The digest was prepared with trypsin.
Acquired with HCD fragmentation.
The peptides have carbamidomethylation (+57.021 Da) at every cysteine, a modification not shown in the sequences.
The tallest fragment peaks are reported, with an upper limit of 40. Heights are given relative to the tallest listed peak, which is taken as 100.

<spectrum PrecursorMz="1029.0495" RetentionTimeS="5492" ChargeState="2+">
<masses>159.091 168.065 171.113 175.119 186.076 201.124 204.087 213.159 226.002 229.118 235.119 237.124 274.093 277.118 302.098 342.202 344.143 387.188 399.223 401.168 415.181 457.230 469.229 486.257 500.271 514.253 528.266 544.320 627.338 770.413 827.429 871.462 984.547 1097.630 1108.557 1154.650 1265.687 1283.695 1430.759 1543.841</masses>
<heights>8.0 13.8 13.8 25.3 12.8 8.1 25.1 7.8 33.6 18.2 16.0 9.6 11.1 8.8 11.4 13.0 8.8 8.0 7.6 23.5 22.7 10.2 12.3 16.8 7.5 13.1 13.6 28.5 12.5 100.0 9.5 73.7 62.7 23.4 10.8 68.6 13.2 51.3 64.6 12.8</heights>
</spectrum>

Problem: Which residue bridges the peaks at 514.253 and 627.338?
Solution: The match is leucine or isoleucine (L/I): gap 113.085, residue mass 113.084.

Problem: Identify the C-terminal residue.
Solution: R = arginine.

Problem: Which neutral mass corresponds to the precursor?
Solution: The m/z less the proton mass (1.00728), all multiplied by 2, is 2056.084 Da.

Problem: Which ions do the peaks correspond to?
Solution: 175.119 [y1 +R] | 544.320 [y5] | 770.413 [y7 +PE] | 871.462 [y8 +T] | 984.547 [y9 +L] | 1097.630 [y10 +L] | 1154.650 [y11 +G] | 1283.695 [y12 +E] | 1430.759 [y13 +F] | 1543.841 [y14 +L] | 171.113 [b2 +VA] | 401.168 [b4 +DD] | 514.253 [b5 +L] | 627.338 [b6 +L] | 1265.687 [y12-18] | 486.257 [a5] | 201.124 [internal DL-28] | 229.118 [internal DL] | 277.118 [internal FE] | 302.098 [internal ADD] | 342.202 [internal DLL] | 344.143 [internal DDL] | 415.181 [internal ADDL] | 457.230 [internal DDLL]

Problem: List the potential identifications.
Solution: VADDLLFEGLLTPEGAQIR
Reliability: 0.99

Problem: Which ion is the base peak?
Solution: Identity of m/z 770.413: y7 - the last 7 residues (PEGAQIR), charge 1+.